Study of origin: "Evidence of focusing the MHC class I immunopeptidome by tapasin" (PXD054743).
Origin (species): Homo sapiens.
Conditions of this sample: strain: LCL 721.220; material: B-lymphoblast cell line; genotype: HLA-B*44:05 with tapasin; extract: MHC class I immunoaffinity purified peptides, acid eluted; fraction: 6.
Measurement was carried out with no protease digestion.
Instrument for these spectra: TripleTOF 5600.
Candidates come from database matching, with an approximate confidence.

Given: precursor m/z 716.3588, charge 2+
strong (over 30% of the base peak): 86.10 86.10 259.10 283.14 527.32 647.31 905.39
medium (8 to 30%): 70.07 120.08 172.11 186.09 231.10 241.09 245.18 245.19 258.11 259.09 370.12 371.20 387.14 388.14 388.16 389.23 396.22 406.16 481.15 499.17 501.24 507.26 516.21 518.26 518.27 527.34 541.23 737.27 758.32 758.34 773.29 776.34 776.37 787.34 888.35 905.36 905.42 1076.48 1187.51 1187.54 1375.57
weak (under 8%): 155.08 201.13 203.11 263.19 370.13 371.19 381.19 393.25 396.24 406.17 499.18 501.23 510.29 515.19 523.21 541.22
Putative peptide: EEFLQEEPGQLL (0.99)
PTMs: none | Monoisotopic mass: 1430.6929 Da | Matched intensity: 37% | Bonds covered: 6 of 11 | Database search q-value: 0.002 | Taxon: Homo sapiens | Residues whose order the peaks leave open: L4-Q5, P8-Q10
Peaks accounted for:
m/z 86.10: imm. L/I
m/z 120.08: imm. F
m/z 231.10: a2
m/z 245.18: y2
m/z 259.09: b2
m/z 371.19: int. LQE
m/z 388.14: b3-H2O
m/z 396.22: int. PGQL
m/z 406.16: b3
m/z 501.23: b4-H2O
m/z 510.29: y5-NH3
m/z 518.26: int. EFLQ
m/z 527.32: y5
m/z 647.31: b5
m/z 758.34: b6-H2O
m/z 776.34: b6
m/z 888.35: b7-NH3
m/z 905.39: b7
m/z 1187.51: b10